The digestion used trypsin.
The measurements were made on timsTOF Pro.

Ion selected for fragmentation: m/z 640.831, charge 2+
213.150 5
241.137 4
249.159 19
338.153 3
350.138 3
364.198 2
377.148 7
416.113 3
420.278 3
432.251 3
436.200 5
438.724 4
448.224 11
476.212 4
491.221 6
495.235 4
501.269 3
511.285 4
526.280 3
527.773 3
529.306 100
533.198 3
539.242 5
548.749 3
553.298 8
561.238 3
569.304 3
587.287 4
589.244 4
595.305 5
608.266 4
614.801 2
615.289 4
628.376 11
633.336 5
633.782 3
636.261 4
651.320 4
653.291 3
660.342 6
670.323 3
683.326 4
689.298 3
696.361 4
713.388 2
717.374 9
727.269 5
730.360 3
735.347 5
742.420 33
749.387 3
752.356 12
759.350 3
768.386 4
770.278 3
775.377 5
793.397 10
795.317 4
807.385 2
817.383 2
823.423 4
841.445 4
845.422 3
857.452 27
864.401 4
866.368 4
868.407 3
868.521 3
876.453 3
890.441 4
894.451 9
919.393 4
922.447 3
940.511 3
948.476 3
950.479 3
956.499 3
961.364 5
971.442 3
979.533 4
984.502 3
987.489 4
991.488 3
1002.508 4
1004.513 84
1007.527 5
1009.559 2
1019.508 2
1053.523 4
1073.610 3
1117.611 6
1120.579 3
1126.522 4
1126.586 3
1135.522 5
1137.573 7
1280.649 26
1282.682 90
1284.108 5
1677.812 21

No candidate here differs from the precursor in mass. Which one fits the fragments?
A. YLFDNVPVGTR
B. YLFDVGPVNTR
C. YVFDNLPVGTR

Chosen: A (YLFDNVPVGTR). b and y ions matched: 11 for A, 5 for B and 5 for C.

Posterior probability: 0.99
Annotated peaks:
y4 432.251
y5 529.306
y6 628.376
y7 742.420
y8 857.452
y9 1004.513
y10 1117.611
b4 539.242
b5 653.291
b6 752.356
b8 948.476
b5-NH3 636.261
b6-NH3 735.347
b9-H2O 987.489
a2 249.159
int FDNV 476.212